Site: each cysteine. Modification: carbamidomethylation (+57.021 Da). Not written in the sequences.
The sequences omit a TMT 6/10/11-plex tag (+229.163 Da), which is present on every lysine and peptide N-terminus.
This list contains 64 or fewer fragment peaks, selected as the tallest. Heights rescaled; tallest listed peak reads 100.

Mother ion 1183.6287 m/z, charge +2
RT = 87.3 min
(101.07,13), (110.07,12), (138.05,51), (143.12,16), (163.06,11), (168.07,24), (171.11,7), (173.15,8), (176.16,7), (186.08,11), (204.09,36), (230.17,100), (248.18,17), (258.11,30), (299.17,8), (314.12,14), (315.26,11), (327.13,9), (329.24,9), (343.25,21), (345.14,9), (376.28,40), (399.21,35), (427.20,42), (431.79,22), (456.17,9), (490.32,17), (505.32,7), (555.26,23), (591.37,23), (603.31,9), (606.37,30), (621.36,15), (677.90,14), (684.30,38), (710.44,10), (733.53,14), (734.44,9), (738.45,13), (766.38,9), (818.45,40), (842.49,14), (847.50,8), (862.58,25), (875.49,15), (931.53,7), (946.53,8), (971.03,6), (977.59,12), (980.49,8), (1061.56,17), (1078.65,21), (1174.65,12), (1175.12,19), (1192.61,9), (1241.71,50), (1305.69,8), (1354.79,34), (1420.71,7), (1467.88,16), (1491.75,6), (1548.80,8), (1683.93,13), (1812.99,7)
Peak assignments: 376.28 [y1 +K]; 505.32 [y2 +E]; 606.37 [y3 +T]; 818.45 [y5 +PD]; 931.53 [y6 +L]; 1192.61 [y8 +CT]; 1305.69 [y9 +I]; 1420.71 [y10 +D]; 1491.75 [y11 +A]; 343.25 [b1 +L]; 490.32 [b2 +F]; 591.37 [b3 +T]; 875.49 [b5 +FH]; 946.53 [b6 +A]; 1061.56 [b7 +D]; 1174.65 [b8 +I]; 1548.80 [b11 +CTL]; 315.26 [a1]; 847.50 [a5]; 1175.12 [prec-NH3++]; 110.07 [H immonium]; 230.17 [cleaved tag]
Peptide call: LFTFHADICTLPDTEK (0.99)
Molecular formula: C102[13C]8H170N22[15N]2O31S
Intensity explained: 36%
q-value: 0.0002
Source protein: Albumin (ALB, P02769)
Protein positions: 529-544
Observed mass: 2365.243 Da
Stretches of unproven order: F4-H5, C9-T10, P12-D13

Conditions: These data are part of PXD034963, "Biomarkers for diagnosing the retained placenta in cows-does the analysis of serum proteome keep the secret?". The sample analysed here came from Bos taurus. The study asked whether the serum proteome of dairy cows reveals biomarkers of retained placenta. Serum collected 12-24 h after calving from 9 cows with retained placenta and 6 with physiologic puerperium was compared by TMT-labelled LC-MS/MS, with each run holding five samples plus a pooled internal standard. Sample conditions: material: serum; time: 12-24 h after calving; mixed groups: retained placenta and physiologic puerperium samples plus pooled internal standard. The peptides come from proteins digested with trypsin. MS used: Q Exactive.